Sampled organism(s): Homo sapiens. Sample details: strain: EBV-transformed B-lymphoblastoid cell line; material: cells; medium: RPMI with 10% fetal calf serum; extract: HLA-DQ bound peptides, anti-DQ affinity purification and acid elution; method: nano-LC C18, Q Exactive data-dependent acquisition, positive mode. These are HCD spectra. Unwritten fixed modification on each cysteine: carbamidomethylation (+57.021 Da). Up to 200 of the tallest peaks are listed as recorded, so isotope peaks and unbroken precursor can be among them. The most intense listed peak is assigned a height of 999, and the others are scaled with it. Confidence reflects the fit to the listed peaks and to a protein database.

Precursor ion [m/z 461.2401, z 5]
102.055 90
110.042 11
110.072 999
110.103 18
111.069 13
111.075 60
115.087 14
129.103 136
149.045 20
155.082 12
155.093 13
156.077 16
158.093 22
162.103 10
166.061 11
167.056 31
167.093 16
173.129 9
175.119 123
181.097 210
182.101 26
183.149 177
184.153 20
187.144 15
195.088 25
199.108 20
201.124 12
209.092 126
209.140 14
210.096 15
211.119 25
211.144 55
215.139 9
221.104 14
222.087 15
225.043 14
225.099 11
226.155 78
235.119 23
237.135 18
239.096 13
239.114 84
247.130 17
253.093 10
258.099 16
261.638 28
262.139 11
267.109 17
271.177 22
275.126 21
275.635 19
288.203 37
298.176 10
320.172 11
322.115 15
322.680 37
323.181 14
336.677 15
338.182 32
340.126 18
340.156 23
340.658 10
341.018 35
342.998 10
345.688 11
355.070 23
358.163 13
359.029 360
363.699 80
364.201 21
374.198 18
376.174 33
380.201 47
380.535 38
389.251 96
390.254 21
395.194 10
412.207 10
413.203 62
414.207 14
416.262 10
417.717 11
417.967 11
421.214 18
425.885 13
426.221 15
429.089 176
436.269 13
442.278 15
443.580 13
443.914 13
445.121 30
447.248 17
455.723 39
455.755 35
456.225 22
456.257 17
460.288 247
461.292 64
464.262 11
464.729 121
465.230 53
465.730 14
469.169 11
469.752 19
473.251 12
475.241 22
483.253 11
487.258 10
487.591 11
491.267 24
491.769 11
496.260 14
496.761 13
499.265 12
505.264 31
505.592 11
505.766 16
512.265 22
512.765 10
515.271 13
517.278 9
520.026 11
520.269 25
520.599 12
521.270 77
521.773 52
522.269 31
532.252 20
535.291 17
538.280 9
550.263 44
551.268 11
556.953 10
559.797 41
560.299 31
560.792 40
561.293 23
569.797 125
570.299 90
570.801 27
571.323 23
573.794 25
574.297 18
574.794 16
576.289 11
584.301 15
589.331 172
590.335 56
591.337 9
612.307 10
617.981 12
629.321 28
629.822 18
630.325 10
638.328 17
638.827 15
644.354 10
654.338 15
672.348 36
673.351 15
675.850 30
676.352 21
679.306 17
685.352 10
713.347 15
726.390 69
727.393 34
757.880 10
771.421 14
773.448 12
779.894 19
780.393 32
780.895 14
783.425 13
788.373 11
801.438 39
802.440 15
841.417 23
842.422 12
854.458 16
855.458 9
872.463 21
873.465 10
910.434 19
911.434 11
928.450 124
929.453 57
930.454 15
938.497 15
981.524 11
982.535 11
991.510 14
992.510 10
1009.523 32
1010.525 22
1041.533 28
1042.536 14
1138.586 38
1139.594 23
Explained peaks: 175.12 is y1; 288.20 is y2; 389.25 is y3; 589.33 is y5; 726.39 is y6; 363.70 is y6 2+; 841.42 is y7; 421.21 is y7 2+; 928.45 is y8; 464.73 is y8 2+; 1041.53 is y9; 521.27 is y9 2+; 1138.59 is y10; 569.80 is y10 2+; 380.20 is y10 3+; 638.33 is y11 2+; 425.89 is y11 3+; 538.28 is y14 3+; 158.09 is y1-NH3; 271.18 is y2-NH3; 442.28 is y4-H2O; 571.32 is y5-H2O; 412.21 is y7-H2O 2+; 910.43 is y8-H2O; 455.72 is y8-H2O 2+; 512.27 is y9-H2O 2+; 560.79 is y10-H2O 2+; 629.32 is y11-H2O 2+; 209.09 is b2-H2O; 535.29 is b5-H2O; 672.35 is b6-H2O; 336.68 is b6-H2O 2+; 771.42 is b7-H2O; 872.46 is b8-H2O; 1009.52 is b9-H2O; 573.79 is b10-H2O 2+; 779.89 is b14-H2O 2+; 102.06 is a1; 199.11 is a2; 173.13 is int(VT-CO); 183.15 is int(PI-CO); 187.14 is int(TL-CO); 201.12 is int(VT); 209.14 is int(HV-CO); 211.12 is int(TH-CO); 211.14 is int(PI); 215.14 is int(TL); 221.10 is int(TH-H2O); 225.10 is int(DH-CO); 226.16 is int(PK); 235.12 is int(HP); 237.14 is int(HV); 239.11 is int(TH); 247.13 is int(HH-CO); 253.09 is int(DH); 267.11 is int(HE); 275.13 is int(HH); 298.18 is int(PIS); 320.17 is int(THV-H2O); 322.12 is int(SDH-H2O); 338.18 is int(THV); 340.13 is int(SDH); 358.16 is int(THH-H2O); 376.17 is int(THH); 413.20 is int(PISD); 464.26 is int(PKTH); 469.17 is int(SDHE); 475.24 is int(HVTH); 550.26 is int(PISDH); 679.31 is int(PISDHE); 110.07 is imm(H); 111.08 is imm(H) isotope; 184.15 is int(PI-CO) isotope; 210.10 is b2-H2O isotope; 364.20 is y6 2+ isotope; 380.54 is y10 3+ isotope; 390.25 is y3 isotope; 414.21 is int(PISD) isotope; 426.22 is y11 3+ isotope; 456.23 is y8-H2O 2+ isotope; 465.23 is y8 2+ isotope; 465.73 is y8 2+ 2nd isotope; 512.77 is y9-H2O 2+ isotope; 521.77 is y9 2+ isotope; 551.27 is int(PISDH) isotope; 561.29 is y10-H2O 2+ isotope; 570.30 is y10 2+ isotope; 570.80 is y10 2+ 2nd isotope; 574.30 is b10-H2O 2+ isotope; 574.79 is b10-H2O 2+ 2nd isotope; 590.34 is y5 isotope; 591.34 is y5 2nd isotope; 629.82 is y11-H2O 2+ isotope; 630.33 is y11-H2O 2+ 2nd isotope; 638.83 is y11 2+ isotope; 673.35 is b6-H2O isotope; 727.39 is y6 isotope; 780.39 is b14-H2O 2+ isotope; 780.90 is b14-H2O 2+ 2nd isotope; 842.42 is y7 isotope; 873.47 is b8-H2O isotope; 911.43 is y8-H2O isotope; 929.45 is y8 isotope; 930.45 is y8 2nd isotope; 1010.53 is b9-H2O isotope; 1042.54 is y9 isotope; 1139.59 is y10 isotope
Suggested sequence: EPPKTHVTHHPISDHEATLR
Est. probability: 50%
Also possible: EPPKTHVTHHPLSDHEATLR [50%]
These differ only by I and L, which have the same mass.